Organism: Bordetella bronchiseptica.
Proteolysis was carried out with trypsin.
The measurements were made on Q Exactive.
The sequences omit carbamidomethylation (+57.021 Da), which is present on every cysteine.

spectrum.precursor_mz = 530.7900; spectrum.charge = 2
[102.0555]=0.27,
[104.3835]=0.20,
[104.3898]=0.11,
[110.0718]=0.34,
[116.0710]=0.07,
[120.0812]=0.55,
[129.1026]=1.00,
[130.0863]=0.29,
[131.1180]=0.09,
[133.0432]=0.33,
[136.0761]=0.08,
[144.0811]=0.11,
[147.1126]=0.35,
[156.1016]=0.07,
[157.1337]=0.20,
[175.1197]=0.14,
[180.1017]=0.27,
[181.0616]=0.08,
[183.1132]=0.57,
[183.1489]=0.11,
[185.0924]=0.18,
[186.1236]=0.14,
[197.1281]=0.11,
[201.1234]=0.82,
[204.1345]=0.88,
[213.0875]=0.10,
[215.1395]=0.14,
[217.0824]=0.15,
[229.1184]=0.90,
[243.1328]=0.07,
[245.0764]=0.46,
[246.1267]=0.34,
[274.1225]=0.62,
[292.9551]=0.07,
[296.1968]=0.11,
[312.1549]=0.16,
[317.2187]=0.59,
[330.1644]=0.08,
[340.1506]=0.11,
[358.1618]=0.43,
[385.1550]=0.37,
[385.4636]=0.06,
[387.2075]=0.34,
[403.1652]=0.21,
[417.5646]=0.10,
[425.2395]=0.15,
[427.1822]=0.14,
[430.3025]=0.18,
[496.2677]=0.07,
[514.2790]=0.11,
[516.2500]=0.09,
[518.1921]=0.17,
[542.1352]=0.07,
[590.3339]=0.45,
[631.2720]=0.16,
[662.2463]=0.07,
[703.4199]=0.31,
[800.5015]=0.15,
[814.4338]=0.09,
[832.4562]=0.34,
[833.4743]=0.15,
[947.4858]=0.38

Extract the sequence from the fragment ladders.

The neutral mass of the precursor (m/z 530.7900, 2+) is 1059.565 Da.

y ions read from the C-terminal end; the starting point is water plus a proton (19.018):
y1 147.1126: +128.0948 = K
y2 204.1345: +57.0219 = G
y3 317.2187: +113.0842 = L/I
y4 430.3025: +113.0838 = L/I
y5 590.3339: +160.0314 = C(+57.02)
y6 703.4199: +113.0860 = L/I
y7 832.4562: +129.0363 = E
y8 947.4858: +115.0296 = D
What remains between the final y ion and the whole peptide (MH+)? 113.09 = L/I

Reading from the N-terminal end, the b series starts at a proton (1.007):
b2 229.1184: +228.1111 = tentatively D + L/I, or E + V, or M + P, order unknown
b3 358.1618: +129.0434 = E
b5 631.2720: +273.1102 = tentatively C(+57.02) + L/I, or S + W, order unknown

The matching peptide is LDELCLLGK; 1059.563 Da is its calculated mass. The steps do not tell L from I, so the letters chosen there are not shown by the ladders.

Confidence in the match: 0.99
Explained peaks: 147.1126: y1, 204.1345: y2, 317.2187: y3, 430.3025: y4, 590.3339: y5, 703.4199: y6, 832.4562: y7, 947.4858: y8, 229.1184: b2, 358.1618: b3, 631.2720: b5, 129.1026: y1-H2O, 130.0863: y1-NH3, 186.1236: y2-H2O, 340.1506: b3-H2O, 201.1234: a2, 330.1644: a3, 215.1395: int EL-CO, 217.0824: int DE-CO, 243.1328: int EL, 245.0764: int DE, 246.1267: int LC-CO, 274.1225: int LC, 385.1550: int ELC-H2O, 387.2075: int LCL, 403.1652: int ELC, 516.2500: int ELCL, 518.1921: int DELC, 102.0555: E immonium, 133.0432: C(cam) immonium